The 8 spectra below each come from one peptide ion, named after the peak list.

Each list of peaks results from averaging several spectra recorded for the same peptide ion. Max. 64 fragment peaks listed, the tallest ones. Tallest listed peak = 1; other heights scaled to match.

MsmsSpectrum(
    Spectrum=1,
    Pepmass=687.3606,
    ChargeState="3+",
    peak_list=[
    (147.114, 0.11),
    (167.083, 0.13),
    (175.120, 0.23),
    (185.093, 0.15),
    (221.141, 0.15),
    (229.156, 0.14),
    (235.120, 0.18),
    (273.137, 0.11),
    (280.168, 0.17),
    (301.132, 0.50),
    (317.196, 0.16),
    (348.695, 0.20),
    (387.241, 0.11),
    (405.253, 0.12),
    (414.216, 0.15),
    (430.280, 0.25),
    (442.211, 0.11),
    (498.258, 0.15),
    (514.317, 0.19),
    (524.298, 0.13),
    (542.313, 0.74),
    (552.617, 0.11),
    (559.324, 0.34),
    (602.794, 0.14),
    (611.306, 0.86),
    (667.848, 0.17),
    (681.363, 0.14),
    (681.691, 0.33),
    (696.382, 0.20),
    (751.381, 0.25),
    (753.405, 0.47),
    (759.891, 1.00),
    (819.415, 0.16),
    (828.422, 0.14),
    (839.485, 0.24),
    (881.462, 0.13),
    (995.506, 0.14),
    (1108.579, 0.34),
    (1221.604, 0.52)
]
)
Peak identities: y14²⁺ at 759.891, y11²⁺ at 611.306, b4 at 542.313, y11 at 1221.604, internal-YH at 301.132, y7 at 753.405, y5 at 559.324, parent-NH3³⁺ at 681.691, y4 at 430.280, b13²⁺ at 751.381, b7 at 839.485, y1 at 175.120, y6²⁺ at 348.695, y6 at 696.382, a4 at 514.317, internal-HP at 235.120, y5²⁺ at 280.168, y12²⁺ at 667.848, y3 at 317.196, y15-H2O²⁺ at 819.415, internal-PS at 185.093, y9²⁺ at 498.258, internal-LYH at 414.216, y9 at 995.506, parent-H2O³⁺ at 681.363, y11-NH3²⁺ at 602.794, y15²⁺ at 828.422, internal-PS-H2O at 167.083, y8 at 881.462, b4-H2O at 524.298, b3 at 405.253, y15³⁺ at 552.617, internal-YH-CO at 273.137, b3-H2O at 387.241
Possible identities: {"KLYHPSLPENQGHEIAAR": "confident"}

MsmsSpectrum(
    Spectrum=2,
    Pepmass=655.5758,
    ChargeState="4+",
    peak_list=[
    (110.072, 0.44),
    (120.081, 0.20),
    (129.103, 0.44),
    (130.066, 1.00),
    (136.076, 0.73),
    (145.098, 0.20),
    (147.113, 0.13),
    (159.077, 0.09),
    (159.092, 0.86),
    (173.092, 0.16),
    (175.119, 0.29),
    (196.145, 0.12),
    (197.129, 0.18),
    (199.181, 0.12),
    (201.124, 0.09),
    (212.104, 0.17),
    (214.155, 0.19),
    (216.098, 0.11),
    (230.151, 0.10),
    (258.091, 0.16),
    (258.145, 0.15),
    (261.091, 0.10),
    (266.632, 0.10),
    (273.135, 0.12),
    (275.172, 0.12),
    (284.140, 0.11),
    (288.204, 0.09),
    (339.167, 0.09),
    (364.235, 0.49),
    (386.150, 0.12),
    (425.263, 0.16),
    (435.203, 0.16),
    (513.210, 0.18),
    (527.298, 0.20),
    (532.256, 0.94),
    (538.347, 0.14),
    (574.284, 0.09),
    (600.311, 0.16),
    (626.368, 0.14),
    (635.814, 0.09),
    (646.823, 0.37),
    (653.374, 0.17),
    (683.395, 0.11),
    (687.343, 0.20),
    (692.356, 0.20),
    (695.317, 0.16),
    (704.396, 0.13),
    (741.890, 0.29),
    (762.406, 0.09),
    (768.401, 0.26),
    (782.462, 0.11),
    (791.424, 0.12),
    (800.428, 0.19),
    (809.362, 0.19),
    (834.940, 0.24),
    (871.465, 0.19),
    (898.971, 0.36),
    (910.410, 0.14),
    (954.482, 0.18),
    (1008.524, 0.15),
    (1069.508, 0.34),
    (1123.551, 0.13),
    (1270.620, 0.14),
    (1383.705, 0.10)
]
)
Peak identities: y4 at 532.256, imm. W at 159.092, imm. Y at 136.076, b3 at 364.235, y1-H2O at 129.103, imm. H at 110.072, b4 at 527.298, y6 at 809.362, internal-PWND at 513.210, b16-NH3²⁺ at 954.482, y5 at 695.317, y3 at 435.203, y2-NH3 at 258.145, b5 at 626.368, y7 at 910.410, y1 at 147.113, internal-PC(cam)Q at 386.150, a2 at 199.181, y2 at 275.172, b7 at 782.462, b6 at 683.395, y4²⁺ at 266.632, b13²⁺ at 762.406
Possible identities: {"LIHYVGVTKPWNDWTNYPC(cam)QK": "confident"}

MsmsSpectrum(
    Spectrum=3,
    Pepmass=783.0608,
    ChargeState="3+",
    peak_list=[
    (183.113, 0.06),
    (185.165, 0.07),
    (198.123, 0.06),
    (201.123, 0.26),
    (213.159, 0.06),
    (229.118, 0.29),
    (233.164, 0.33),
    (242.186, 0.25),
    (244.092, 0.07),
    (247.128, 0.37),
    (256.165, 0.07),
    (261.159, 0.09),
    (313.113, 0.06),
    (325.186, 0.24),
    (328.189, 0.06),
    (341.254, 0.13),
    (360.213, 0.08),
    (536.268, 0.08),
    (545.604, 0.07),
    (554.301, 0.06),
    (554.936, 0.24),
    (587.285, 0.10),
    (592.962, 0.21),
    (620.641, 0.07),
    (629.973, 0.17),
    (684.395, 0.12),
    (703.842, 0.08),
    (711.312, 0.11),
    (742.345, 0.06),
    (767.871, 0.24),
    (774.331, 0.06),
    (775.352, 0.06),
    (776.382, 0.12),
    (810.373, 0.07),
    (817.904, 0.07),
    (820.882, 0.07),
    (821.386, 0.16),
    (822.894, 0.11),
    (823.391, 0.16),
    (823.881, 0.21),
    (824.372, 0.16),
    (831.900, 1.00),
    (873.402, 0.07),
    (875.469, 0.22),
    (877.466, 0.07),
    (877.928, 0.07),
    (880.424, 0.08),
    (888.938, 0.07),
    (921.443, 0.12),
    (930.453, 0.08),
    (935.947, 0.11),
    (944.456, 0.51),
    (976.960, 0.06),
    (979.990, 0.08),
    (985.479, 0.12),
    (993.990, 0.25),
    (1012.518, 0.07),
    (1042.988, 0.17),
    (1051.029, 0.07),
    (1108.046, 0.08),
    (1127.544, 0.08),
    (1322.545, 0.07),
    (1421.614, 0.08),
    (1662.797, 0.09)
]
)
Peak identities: b15²⁺ at 831.900, y2 at 247.128, y2-H2O at 229.118, b2 at 242.186, b14²⁺ at 767.871, b15-NH3²⁺ isotope at 823.881, b15-NH3²⁺ at 823.391, b15-NH3²⁺ 2nd isotope at 824.372, b3 at 341.254, b18-H2O²⁺ at 985.479, b17-H2O²⁺ at 935.947, b15-H2O²⁺ at 822.894, b15 at 1662.797, b10 at 1127.544, b16²⁺ at 880.424, b13²⁺ at 703.842, y3 at 360.213, internal-VL-CO at 185.165, b19²⁺ at 1051.029, b9 at 1012.518, internal-NE at 244.092, internal-VL at 213.159, internal-VLD at 328.189
Possible identities: {"LKVYAGNEHN(deam)HAAQQPQ(deam)VLDI": "fairly confident", "LKVYAGN(deam)EHNHAAQQPQ(deam)VLDI": "doubtful"}
Too few site-determining ions to place the modification firmly.

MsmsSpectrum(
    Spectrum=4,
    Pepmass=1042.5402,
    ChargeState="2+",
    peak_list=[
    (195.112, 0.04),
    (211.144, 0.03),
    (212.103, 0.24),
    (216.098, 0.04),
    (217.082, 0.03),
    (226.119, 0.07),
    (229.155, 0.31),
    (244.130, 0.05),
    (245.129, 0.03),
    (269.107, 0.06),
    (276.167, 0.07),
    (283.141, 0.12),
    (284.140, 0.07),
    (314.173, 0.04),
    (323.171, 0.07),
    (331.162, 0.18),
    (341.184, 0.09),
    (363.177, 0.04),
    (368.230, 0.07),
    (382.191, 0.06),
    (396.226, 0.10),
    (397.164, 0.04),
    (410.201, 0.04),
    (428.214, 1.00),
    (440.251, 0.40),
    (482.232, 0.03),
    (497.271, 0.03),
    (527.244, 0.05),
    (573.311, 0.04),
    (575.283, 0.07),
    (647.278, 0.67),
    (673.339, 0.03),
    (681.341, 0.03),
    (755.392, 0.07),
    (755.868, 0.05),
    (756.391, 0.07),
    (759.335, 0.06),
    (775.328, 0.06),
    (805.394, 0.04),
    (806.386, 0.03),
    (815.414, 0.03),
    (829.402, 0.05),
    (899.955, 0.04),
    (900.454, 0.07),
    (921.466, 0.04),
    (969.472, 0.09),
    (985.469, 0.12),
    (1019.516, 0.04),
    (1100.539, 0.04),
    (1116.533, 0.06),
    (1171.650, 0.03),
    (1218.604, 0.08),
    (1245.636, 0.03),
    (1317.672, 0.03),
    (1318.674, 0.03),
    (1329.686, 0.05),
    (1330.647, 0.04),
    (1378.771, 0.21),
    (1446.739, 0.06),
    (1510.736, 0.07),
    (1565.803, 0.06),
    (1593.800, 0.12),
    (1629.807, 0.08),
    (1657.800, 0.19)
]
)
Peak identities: y11 at 1218.604, y2 at 276.167, y8-H2O at 900.454, y9 at 1019.516, y17²⁺ at 899.955, y7 at 805.394, y12 isotope at 1318.674, y7 isotope at 806.386, y12 at 1317.672
Possible identities: {"LATPAGQQVAQTLQQTGDTR": "fairly confident"}

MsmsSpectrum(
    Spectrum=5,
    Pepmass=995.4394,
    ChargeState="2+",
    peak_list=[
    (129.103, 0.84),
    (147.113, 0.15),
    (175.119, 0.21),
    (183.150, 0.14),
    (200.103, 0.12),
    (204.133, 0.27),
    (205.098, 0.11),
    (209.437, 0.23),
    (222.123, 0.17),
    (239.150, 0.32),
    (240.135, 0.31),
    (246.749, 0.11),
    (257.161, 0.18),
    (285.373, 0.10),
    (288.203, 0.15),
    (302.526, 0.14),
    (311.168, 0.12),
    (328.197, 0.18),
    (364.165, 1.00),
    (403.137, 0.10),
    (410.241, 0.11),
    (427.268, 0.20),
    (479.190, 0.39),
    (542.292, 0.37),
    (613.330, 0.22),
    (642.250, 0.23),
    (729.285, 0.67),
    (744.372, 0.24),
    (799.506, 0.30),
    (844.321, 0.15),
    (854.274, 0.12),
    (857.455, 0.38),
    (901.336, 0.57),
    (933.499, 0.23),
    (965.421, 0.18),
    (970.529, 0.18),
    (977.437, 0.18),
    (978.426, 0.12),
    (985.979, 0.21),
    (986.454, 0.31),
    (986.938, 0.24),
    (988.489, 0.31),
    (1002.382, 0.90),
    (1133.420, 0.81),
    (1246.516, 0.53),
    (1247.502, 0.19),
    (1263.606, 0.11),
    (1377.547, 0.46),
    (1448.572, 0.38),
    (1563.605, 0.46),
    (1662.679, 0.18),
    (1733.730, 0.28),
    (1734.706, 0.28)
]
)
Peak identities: y3 at 364.165, y9 at 1002.382, y1-H2O at 129.103, y10 at 1133.420, y6 at 729.285, y8 at 901.336, y11 at 1246.516, y12 at 1377.547, y14 at 1563.605, y4 at 479.190, b8 at 857.455, y13 at 1448.572, b5 at 542.292, b2-H2O at 239.150, b2-NH3 at 240.135, b9 at 988.489, y16 at 1733.730, y16 isotope at 1734.706, y2 at 204.133, b7 at 744.372, parent-NH3²⁺ at 986.938, y5 at 642.250, b6 at 613.330, b4 at 427.268, y11 isotope at 1247.502, b3 at 328.197, y15 at 1662.679, b2 at 257.161, y1 at 147.113, y7 at 844.321, b3-NH3 at 311.168, internal-QA at 200.103, b4-NH3 at 410.241
Possible identities: {"KQAVDAMLMTGDSYDC(cam)GK": "confident"}

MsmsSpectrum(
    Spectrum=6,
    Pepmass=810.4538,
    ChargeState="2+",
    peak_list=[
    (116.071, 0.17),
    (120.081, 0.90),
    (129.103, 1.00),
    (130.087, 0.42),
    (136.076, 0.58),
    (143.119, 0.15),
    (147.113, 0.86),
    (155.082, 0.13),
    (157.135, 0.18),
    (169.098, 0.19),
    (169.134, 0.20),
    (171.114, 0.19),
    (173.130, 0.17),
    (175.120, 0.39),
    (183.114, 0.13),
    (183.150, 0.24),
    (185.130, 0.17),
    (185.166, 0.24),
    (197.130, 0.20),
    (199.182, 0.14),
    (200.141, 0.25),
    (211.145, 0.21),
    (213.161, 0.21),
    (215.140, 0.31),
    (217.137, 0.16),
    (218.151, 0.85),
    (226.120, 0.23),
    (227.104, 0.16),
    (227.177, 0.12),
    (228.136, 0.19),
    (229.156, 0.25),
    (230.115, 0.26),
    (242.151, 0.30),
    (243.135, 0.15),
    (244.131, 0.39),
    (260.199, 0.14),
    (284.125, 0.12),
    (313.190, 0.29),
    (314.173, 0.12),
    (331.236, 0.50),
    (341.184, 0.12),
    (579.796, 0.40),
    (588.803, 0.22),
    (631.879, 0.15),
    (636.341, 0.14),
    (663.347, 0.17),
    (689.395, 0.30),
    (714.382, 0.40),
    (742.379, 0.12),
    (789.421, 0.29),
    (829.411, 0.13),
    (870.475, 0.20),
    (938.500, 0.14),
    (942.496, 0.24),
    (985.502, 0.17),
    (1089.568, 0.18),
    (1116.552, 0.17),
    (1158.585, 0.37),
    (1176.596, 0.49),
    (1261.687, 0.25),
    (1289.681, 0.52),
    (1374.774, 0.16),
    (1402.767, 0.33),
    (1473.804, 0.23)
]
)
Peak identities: y1-H2O at 129.103, imm. F at 120.081, y1 at 147.113, y2 at 218.151, b11 at 1289.681, y3 at 331.236, b10 at 1176.596, y1-NH3 at 130.087, a6 at 714.382, b10-H2O²⁺ at 579.796, b10-H2O at 1158.585, b12 at 1402.767, a2 at 215.140, y12²⁺ at 689.395, y2-H2O at 200.141, a11 at 1261.687, b8 at 942.496, b13 at 1473.804, b10²⁺ at 588.803, b9 at 1089.568, internal-LA-CO at 157.135, internal-LA at 185.130, a12 at 1374.774, b2 at 243.135, y11²⁺ at 631.879, internal-IL-CO at 199.182, b11-H2O²⁺ at 636.341, b7 at 829.411, b6 at 742.379, internal-IL at 227.177
Possible identities: {"LEDREVSLFSILAK": "confident"}

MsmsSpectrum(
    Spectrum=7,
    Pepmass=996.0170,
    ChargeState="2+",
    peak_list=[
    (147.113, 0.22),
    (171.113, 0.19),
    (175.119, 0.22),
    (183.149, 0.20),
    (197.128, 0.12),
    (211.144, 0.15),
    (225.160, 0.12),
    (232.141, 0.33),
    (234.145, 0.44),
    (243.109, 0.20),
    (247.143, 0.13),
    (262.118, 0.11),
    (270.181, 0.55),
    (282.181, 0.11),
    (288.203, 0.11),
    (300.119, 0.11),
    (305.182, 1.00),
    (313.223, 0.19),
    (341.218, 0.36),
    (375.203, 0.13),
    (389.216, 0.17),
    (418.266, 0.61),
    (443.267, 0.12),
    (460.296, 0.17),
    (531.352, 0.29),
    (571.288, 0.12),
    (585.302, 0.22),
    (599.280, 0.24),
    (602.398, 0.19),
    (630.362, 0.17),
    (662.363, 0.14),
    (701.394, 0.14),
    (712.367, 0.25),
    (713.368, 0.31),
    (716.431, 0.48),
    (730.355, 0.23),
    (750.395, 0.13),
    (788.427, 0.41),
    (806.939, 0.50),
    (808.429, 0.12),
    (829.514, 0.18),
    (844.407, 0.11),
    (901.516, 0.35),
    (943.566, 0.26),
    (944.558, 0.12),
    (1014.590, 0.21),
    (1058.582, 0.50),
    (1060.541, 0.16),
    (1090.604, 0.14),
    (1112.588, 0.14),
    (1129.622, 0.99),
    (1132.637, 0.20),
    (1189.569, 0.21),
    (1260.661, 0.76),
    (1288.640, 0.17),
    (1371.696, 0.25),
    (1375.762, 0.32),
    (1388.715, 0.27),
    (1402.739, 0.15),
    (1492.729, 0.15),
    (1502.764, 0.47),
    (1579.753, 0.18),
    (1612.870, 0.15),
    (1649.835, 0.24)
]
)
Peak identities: y3 at 305.182, y11 at 1129.622, y12 at 1260.661, y4 at 418.266, b3 at 270.181, y10 at 1058.582, y7 at 716.431, y2 at 234.145, b4 at 341.218, b7-H2O at 713.368, y5 at 531.352, y13 at 1388.715, y13-NH3 at 1371.696, b6-H2O at 585.302, y1 at 147.113, a4 at 313.223, b2 at 171.113, y8 at 829.514, y11-NH3 at 1112.588, internal-GVAF at 375.203, b8-H2O at 844.407
Possible identities: {"LGVAFN(deam)QMADNINALIASK": "confident"}

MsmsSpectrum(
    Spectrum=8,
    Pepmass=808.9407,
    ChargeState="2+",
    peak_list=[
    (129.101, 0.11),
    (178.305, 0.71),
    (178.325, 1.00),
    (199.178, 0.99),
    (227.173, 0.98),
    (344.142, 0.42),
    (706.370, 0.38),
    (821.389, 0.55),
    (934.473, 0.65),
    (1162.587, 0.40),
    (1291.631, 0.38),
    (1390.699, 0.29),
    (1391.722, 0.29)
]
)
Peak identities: a2 at 199.178, b2 at 227.173, y9 at 934.473, y8 at 821.389, internal-VED at 344.142, y11 at 1162.587, y12 at 1291.631, y7 at 706.370, y13 isotope at 1391.722, y13 at 1390.699, y1-H2O at 129.101
Possible identities: {"LIVEDIIDSGNTLSK": "fairly confident"}

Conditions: The sample was obtained from Escherichia coli. Precursor fragmentation: HCD.